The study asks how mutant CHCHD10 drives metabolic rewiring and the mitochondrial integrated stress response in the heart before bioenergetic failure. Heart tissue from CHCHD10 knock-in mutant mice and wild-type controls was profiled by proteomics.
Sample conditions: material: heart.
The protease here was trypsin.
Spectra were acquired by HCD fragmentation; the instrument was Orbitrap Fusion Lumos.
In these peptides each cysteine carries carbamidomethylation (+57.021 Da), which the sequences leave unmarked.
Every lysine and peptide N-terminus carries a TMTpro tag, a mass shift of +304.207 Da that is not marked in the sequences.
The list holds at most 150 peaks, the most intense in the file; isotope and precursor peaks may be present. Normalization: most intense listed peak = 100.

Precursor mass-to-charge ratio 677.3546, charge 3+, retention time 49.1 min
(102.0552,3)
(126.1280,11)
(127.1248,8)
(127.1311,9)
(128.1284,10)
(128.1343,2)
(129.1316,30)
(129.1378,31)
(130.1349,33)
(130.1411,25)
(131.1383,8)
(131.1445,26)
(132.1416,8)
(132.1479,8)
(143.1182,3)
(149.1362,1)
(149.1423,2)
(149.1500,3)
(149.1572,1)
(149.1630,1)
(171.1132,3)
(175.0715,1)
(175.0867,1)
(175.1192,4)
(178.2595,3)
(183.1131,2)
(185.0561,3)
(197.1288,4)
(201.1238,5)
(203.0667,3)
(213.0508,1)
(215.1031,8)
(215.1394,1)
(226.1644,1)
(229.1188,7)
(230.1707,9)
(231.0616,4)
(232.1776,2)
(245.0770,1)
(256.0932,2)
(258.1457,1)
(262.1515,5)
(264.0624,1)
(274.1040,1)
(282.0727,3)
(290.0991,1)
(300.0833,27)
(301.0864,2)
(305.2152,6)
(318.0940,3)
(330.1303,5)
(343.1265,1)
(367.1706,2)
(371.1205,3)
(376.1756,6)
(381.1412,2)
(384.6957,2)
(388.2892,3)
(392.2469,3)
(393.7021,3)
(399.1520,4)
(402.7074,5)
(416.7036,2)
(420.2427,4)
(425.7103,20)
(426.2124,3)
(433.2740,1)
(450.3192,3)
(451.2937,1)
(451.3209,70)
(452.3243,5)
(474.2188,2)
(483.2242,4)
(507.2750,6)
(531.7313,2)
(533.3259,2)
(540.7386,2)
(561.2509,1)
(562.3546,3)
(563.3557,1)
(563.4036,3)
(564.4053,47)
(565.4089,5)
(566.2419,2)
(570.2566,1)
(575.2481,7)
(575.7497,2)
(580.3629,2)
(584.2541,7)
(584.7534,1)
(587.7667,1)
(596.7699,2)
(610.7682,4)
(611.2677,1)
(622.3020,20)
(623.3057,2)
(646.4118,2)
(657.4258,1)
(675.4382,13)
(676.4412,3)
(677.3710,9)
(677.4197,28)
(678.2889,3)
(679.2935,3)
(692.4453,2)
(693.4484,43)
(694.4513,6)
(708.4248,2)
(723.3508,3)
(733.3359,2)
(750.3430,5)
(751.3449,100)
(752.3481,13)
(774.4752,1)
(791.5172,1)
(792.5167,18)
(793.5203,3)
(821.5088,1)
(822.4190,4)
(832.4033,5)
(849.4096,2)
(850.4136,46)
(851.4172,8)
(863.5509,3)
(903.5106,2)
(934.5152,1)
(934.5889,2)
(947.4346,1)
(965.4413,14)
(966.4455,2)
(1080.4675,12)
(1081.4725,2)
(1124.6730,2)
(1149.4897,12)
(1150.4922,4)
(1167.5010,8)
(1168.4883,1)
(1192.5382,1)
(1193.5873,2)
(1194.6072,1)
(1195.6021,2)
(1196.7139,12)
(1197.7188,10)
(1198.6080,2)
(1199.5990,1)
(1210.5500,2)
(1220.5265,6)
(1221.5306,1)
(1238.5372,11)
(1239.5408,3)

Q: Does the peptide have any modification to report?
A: None.

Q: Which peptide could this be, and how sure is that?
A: SDDEVDDSAVELK
Certainty: very high, 99%

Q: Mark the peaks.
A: imm(E) 102.0552 | tag reporter 126.1280 | tag reporter 127.1248 | tag reporter 127.1311 | tag reporter 128.1284 | tag reporter 128.1343 | tag reporter 129.1316 | tag reporter 129.1378 | tag reporter 130.1349 | tag reporter 130.1411 | tag reporter 131.1383 | tag reporter 131.1445 | tag reporter 132.1416 | tag reporter 132.1479 | internal AV-CO 143.1182 | internal AV 171.1132 | internal DS-CO 175.0715 | internal DS-H2O 185.0561 | internal EV-CO 201.1238 | internal DS 203.0667 | internal VD 215.1031 | y1²⁺ 226.1644 | internal EV 229.1188 | internal DD 231.0616 | internal DE 245.0770 | internal DSA-H2O 256.0932 | internal SAV 258.1457 | internal DSA 274.1040 | internal DDS-H2O 300.0833 | internal DDS-H2O iso1 301.0864 | intact tag 305.2152 | internal DDS 318.0940 | internal VDD 330.1303 | b1 392.2469 | y1 451.3209 | y1 iso1 452.3243 | b2 507.2750 | y2 564.4053 | y2 iso1 565.4089 | b3 622.3020 | b3 iso1 623.3057 | y3-H2O 675.4382 | y3-H2O iso1 676.4412 | y3 693.4484 | y3 iso1 694.4513 | a4 723.3508 | b4-H2O 733.3359 | b4 751.3449 | b4 iso1 752.3481 | y4 792.5167 | y4 iso1 793.5203 | a5 822.4190 | b5-H2O 832.4033 | b5 850.4136 | b5 iso1 851.4172 | y5 863.5509 | b6-H2O 947.4346 | b6 965.4413 | b6 iso1 966.4455 | b7 1080.4675 | b7 iso1 1081.4725 | b8-H2O 1149.4897 | b8-H2O iso1 1150.4922 | b8 1167.5010 | a9 1210.5500 | b9-H2O 1220.5265 | b9-H2O iso1 1221.5306 | b9 1238.5372 | b9 iso1 1239.5408

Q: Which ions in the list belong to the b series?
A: b1, b2, b3, b4, b5, b6, b7, b8 and b9.

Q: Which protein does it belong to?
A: Collagen alpha-3(VI) chain (Col6a3, E9PWQ3), residues 1345 to 1357.